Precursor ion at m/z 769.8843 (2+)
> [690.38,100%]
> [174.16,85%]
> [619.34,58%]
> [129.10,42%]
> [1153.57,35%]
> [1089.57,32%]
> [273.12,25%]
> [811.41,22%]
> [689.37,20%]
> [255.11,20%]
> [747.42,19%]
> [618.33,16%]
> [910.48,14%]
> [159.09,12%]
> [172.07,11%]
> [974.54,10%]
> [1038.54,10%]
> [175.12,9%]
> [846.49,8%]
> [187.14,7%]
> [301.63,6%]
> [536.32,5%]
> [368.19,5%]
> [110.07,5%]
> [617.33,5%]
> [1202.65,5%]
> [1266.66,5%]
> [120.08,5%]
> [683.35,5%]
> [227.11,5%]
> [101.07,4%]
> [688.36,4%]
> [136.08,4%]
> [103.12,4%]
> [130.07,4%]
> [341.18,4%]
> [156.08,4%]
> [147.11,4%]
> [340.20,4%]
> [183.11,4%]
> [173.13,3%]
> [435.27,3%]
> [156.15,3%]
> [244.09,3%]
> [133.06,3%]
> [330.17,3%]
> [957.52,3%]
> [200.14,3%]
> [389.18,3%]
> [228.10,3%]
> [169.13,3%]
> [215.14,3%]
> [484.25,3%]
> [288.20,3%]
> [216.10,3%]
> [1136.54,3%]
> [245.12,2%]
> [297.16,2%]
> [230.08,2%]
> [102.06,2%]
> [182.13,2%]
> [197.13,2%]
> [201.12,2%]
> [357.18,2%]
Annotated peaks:
175.12: y1 +R
288.20: y2 +L
435.27: y3 +F
536.32: y4 +T
683.35: y5 +M[Oxidation]
811.41: y6 +Q
910.48: y7 +V
1038.54: y8 +Q
1153.57: y9 +D
1266.66: y10 +I
172.07: b2 +GN
273.12: b3 +T
747.42: y6-CH4SO
846.49: y7-CH4SO
974.54: y8-CH4SO
1089.57: y9-CH4SO
1136.54: y9-NH3
1202.65: y10-CH4SO
255.11: b3-H2O
368.19: b4-H2O
245.12: a3
330.17: int TID
357.18: int IDQ
101.07: imm(Q)
120.08: imm(F)
Candidate sequences:
- GNTIDQVQM[Oxidation]TFLR (prob. 0.99)
Modified residues: oxidation on M9 | Elemental formula: C65H107N19O22S | Calculated monoisotopic mass: 1537.7559 Da | Error: -1.2 ppm | Share of listed intensity explained: 37% | Precursor neutral mass: 1537.754 Da | Stretches of unproven order: G1-N2

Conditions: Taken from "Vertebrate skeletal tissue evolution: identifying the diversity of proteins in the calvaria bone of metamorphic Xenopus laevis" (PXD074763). In terms of species, the sample is from Xenopus laevis. Conditions of this sample: material: calvaria bone (frontoparietal); time: stage NF60 (metamorphic tadpole). The proteins had been digested by trypsin. What were the spectra measured on? Q Exactive HF-X. The peak lists were processed by MaxQuant, which moves fragments of known charge to their 1+ m/z.